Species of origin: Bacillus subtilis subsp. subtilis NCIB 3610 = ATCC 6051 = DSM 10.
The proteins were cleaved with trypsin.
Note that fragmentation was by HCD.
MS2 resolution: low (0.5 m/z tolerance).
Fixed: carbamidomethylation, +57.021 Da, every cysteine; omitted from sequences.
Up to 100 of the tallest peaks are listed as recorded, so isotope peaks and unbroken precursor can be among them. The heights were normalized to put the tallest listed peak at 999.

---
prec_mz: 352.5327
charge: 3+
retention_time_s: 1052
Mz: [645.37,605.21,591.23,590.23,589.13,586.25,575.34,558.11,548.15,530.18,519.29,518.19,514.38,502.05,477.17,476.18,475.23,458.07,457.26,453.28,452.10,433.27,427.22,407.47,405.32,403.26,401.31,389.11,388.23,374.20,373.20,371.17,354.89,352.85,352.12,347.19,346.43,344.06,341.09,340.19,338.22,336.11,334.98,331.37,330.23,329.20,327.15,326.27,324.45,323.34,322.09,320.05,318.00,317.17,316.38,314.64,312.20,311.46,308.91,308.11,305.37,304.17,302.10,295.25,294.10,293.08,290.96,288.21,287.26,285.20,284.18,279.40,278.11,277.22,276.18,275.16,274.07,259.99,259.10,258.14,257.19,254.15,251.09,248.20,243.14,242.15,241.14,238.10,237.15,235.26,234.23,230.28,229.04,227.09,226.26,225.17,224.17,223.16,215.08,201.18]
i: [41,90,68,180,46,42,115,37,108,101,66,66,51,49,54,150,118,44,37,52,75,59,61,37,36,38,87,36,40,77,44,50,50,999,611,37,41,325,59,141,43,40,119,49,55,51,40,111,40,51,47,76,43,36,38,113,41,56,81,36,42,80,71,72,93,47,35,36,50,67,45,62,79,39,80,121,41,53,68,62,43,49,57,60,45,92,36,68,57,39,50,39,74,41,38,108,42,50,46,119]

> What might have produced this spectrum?
DSHLQSLKK
Conf.: 98%
Also possible: none

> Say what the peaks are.
275.16 = y2, 334.98 = b6^2, 340.19 = b3, 388.23 = y3, 475.23 = y4

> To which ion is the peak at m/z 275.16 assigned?
The ion y2 gives the peak at m/z 275.16; it corresponds to the last 2 residues (KK), charge 1+.

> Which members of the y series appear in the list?
y2, y3 and y4.